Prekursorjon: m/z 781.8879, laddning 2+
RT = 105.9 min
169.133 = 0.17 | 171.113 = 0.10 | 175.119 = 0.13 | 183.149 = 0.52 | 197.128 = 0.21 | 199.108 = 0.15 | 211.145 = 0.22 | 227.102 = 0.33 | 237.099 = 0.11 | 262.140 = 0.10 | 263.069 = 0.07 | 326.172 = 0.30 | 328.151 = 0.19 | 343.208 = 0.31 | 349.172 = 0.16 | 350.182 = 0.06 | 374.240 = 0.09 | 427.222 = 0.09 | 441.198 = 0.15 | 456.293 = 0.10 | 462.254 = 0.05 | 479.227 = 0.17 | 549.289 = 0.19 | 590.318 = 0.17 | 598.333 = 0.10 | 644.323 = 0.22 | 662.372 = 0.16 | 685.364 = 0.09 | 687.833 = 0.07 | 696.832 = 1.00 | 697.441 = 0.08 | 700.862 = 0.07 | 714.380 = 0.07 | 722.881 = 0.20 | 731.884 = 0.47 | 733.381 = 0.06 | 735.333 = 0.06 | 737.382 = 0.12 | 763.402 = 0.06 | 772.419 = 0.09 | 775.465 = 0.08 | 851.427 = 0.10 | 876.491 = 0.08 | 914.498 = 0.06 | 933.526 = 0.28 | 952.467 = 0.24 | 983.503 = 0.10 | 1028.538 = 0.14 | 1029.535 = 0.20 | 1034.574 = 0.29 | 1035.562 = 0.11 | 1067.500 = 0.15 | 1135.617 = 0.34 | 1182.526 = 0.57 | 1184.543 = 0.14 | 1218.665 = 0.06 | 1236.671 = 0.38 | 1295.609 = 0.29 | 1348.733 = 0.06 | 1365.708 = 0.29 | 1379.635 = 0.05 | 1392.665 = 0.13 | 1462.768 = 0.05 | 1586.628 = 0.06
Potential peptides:
1) AVPLDDTNFSENLK [almost certain]
Chemical formula: C68H107N17O25 | Mass error: -0.7 ppm | Intensity explained: 31% | Protein match: 3-dehydroquinate dehydratase (aroD, O66440) | Observed mass: 1561.761 Da | Termini: one end was not made by the enzyme | Order not fixed by the main ion series: A1-V2, S10-E11, N12-K14
Peaks accounted for: 374.240 = y3, 590.318 = y5, 737.382 = y6, 851.427 = y7, 952.467 = y8, 1067.500 = y9, 1182.526 = y10, 1295.609 = y11, 1392.665 = y12, 696.832 = y12++, 171.113 = b2, 687.833 = y12-H2O++, 326.172 = int. PLD, 441.198 = int. PLDD

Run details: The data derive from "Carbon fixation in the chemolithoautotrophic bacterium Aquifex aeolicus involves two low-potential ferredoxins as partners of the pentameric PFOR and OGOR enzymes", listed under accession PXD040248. Origin (species): Aquifex aeolicus. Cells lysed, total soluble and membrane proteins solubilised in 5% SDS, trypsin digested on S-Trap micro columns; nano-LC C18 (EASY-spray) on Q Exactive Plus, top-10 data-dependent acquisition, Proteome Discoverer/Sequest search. Recorded for this sample: strain: VF5; material: cells; medium: SME mineral medium with thiosulfate under H2/CO2; time: late exponential phase; extract: total protein extract (5% SDS), S-Trap digestion. The protein sample was treated with trypsin for digestion. For these spectra the fragmentation method was HCD.